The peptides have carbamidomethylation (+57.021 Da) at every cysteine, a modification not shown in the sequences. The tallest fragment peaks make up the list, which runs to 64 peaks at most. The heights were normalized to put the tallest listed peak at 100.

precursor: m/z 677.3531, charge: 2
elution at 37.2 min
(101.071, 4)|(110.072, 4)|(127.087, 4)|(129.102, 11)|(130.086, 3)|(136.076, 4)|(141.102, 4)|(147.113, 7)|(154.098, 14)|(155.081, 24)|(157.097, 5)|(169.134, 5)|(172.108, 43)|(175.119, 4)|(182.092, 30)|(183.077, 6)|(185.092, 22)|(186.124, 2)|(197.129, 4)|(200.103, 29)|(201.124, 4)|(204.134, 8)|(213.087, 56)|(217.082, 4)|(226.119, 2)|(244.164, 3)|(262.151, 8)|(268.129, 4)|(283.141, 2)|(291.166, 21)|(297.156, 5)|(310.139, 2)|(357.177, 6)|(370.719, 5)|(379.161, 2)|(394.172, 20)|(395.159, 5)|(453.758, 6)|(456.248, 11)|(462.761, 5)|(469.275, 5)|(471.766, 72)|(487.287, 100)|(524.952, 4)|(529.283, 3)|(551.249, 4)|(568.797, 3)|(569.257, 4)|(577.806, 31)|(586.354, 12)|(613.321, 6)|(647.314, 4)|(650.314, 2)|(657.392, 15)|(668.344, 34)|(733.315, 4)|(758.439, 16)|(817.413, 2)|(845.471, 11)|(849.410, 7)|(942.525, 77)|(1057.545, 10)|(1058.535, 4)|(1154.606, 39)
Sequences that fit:
1. QAPDPSTAVP(+15.99)VAGK [30%]
2. none of these [70%]
Observed mass: 1352.692 Da
Fragment annotation: 147.113 (y1), 204.134 (y2), 487.287 (y5), 586.354 (y6), 657.392 (y7), 758.439 (y8), 845.471 (y9), 942.525 (y10), 471.766 (y10^2+), 1057.545 (y11), 529.283 (y11^2+), 1154.606 (y12), 577.806 (y12^2+), 613.321 (y13^2+), 200.103 (b2), 297.156 (b3), 129.102 (y1-H2O), 130.086 (y1-NH3), 186.124 (y2-H2O), 370.719 (y8-H2O^2+), 462.761 (y10-H2O^2+), 568.797 (y12-H2O^2+), 182.092 (b2-H2O), 183.077 (b2-NH3), 394.172 (b4-H2O), 395.159 (b4-NH3), 849.410 (b9-H2O), 101.071 (a1), 172.108 (a2), 668.344 (parent-H2O^2+), 157.097 (int PS-CO), 185.092 (int PS), 213.087 (int PD), 310.139 (int PDP), 357.177 (int PSTA), 456.248 (int PSTAV), 569.257 (int PDPSTA)

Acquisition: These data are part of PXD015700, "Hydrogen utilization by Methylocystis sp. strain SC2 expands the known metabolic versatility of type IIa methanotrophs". The sample under study is from Methylocystis hydrogenophila. Recorded for this sample: strain: SC2; material: cells. Protein cleavage by trypsin. Spectra from Q Exactive.